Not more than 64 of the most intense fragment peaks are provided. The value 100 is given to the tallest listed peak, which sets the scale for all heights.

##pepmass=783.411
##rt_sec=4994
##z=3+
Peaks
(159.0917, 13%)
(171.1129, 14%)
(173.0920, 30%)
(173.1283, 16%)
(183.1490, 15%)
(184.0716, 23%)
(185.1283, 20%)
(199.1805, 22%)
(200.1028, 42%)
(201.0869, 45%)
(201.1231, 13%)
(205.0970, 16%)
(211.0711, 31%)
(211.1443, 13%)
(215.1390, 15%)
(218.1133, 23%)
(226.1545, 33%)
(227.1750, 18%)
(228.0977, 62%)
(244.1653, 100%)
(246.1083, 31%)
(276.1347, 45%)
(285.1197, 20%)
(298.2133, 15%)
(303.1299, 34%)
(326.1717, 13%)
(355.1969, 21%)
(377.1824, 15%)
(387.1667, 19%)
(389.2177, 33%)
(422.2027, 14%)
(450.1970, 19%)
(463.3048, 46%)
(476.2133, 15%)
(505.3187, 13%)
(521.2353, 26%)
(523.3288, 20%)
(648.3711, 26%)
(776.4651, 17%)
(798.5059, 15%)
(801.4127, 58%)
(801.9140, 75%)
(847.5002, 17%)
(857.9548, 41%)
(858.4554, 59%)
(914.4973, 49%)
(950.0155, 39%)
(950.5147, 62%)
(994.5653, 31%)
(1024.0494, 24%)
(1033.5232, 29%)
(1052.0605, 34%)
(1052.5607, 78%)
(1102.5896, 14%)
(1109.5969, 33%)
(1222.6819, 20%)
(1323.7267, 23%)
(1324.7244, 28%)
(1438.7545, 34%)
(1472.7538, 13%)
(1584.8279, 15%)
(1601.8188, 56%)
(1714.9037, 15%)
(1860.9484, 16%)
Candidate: [Carbamidomethyl]-STGFALIYDTLDFAKKFEPK
Estimated confidence: 80%
Could also be: other (20%)
Observed mass: 2347.211 Da
Ion assignments: int. AL 185.13, int. LI-CO 199.18, int. GF 205.10, int. TL 215.14, a2 218.11, y2-H2O 226.15, int. LI 227.18, b2-H2O 228.10, y2 244.17, b2 246.11, int. GFA 276.13, b3-H2O 285.12, int. ALI 298.21, b3 303.13, y3-H2O 355.20, int. TGFA 377.18, int. GFAL 389.22, a4 422.20, b4 450.20, b5 521.24, y5 648.37, y6 776.47, y13^2 801.41, y13^2 13C 801.91, y7 847.50, y14^2 857.95, y14^2 13C 858.46, y15^2 914.50, y16^2 950.02, y16^2 13C 950.51, y8 994.57, y18^2 1052.06, y18^2 13C 1052.56, y19^2 1102.59, y9 1109.60, y10 1222.68, y11 1323.73, y11 13C 1324.72, y12 1438.75, y13 1601.82, y14 1714.90

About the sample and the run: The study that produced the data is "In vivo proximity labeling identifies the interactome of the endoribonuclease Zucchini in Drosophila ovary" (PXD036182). Taxon: Drosophila melanogaster. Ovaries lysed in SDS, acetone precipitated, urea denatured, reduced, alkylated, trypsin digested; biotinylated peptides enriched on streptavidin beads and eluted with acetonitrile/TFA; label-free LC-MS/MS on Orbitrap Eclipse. Sample details: material: ovary; genotype: transgenic Zucchini-TurboID; treatment: bait: Zucchini-TurboID; extract: streptavidin-enriched biotinylated peptides. The protein sample was treated with trypsin for digestion. Acquired on Orbitrap Eclipse with HCD.